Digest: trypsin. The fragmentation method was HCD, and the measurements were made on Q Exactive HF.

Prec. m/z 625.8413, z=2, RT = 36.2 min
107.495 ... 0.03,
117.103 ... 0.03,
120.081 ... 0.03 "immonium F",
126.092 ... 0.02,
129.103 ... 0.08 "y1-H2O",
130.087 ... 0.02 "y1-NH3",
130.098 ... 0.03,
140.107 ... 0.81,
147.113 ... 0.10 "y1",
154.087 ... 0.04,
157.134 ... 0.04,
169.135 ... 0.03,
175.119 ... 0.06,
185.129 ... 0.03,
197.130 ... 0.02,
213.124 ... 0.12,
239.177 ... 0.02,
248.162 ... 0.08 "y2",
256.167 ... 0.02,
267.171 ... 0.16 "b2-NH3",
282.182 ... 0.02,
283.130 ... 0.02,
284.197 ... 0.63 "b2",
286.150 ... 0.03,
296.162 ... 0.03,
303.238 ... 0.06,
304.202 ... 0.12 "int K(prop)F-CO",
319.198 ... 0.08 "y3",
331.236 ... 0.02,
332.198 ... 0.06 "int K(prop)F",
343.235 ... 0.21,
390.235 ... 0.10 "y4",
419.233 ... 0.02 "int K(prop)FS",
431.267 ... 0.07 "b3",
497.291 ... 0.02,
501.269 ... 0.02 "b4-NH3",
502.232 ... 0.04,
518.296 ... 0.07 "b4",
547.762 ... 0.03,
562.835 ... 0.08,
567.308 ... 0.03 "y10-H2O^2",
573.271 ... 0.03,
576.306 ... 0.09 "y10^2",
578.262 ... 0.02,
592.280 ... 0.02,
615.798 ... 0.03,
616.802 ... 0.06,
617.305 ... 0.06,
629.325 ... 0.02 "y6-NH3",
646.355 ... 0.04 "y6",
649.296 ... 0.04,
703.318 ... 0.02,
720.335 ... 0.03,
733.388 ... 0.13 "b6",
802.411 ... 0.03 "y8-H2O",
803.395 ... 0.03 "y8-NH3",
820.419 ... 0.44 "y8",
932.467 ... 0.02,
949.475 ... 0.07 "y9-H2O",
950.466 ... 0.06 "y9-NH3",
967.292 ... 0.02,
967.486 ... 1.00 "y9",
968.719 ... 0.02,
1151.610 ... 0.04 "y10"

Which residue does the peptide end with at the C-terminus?
Lysine (K)

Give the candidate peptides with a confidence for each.
VK(prop)FSSQQAATK
Posterior probability: 90%
Next best: n/a

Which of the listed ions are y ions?
y1, y2, y3, y4, y6, y8, y9 and y10.

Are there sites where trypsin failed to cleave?
Count: 0.

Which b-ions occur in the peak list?
b2, b3, b4 and b6.